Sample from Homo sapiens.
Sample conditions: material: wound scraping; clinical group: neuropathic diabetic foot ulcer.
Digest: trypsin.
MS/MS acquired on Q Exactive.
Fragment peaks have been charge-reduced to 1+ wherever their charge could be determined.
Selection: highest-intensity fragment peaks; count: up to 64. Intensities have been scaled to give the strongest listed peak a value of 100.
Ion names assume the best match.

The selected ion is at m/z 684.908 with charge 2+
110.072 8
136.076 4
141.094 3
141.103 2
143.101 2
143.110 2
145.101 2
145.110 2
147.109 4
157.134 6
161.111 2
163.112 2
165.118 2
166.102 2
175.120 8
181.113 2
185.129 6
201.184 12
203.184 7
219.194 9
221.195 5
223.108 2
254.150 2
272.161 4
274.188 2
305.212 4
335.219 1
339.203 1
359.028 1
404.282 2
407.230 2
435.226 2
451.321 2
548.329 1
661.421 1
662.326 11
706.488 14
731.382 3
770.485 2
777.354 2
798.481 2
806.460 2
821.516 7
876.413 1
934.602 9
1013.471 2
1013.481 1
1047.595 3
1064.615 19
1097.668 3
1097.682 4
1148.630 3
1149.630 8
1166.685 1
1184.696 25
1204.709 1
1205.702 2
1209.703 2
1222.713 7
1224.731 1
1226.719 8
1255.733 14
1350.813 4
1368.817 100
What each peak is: 175.120 y1, 274.188 y2, 706.488 y3, 821.516 y4, 934.602 y5, 1097.668 y6, 1184.696 y7, 1255.733 y8, 185.129 b2, 272.161 b3, 435.226 b4, 548.329 b7++, 1166.685 y7-H2O, 254.150 b3-H2O, 157.134 a2, 407.230 a4, 1368.817 parent, 661.421 internal LDK[iTRAQ8plex], 136.076 imm(Y), 305.212 intact tag
Candidate: LASYLDK[iTRAQ8plex]VR, probability 99%
Modified residues: an iTRAQ 8-plex tag on K7
Molecular formula: C55[13C]7H105N16[15N]O17
Theoretical neutral mass: 1367.8080 Da
Bonds covered: 8 of 8
Measured neutral mass: 1367.801 Da
Order taken from the database: none